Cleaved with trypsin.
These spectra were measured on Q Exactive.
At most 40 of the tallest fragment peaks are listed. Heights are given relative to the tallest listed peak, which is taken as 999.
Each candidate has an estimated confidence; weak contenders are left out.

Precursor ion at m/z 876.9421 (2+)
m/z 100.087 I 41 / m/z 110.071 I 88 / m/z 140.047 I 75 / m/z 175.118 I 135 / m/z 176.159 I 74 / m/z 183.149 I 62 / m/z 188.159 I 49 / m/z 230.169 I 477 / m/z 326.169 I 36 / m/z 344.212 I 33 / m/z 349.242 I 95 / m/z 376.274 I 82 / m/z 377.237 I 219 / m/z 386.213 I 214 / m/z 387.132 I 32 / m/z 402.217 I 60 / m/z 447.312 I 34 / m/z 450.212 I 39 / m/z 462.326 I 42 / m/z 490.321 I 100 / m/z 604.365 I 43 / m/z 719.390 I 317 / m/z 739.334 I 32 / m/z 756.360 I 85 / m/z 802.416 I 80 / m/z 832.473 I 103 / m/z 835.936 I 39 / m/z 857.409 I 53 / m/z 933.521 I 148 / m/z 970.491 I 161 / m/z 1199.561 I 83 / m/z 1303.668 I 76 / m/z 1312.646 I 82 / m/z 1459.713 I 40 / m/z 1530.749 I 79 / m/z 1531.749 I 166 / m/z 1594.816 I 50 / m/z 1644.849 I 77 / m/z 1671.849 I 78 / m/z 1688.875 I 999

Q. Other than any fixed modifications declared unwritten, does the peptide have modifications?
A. Yes, namely a TMT 6/10/11-plex tag on the N-terminus and oxidation on M12.

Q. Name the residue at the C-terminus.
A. R, arginine.

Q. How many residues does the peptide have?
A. Its length is 13 residues.

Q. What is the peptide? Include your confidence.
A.
#1 [TMT6plex]-FINDITPTGDQM[Oxidation]R - 0.99

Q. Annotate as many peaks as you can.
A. y1+ = 175.118, whole tag = 230.169, a1+ = 349.242, b1+ = 377.237, y3-CH4SO+ = 386.213, y3+ = 450.212, a2+ = 462.326, b2+ = 490.321, b3+ = 604.365, b4+ = 719.390, y7-CH4SO+ = 756.360, b5+ = 832.473, y8-CH4SO+ = 857.409, b6+ = 933.521, y9-CH4SO+ = 970.491, y11-CH4SO+ = 1199.561, b10+ = 1303.668, y12-CH4SO+ = 1312.646

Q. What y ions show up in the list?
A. y1 and y3.

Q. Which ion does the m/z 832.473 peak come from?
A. m/z: 832.473 | Ion: b5+ | Description: the first 5 residues (FINDI), charge 1+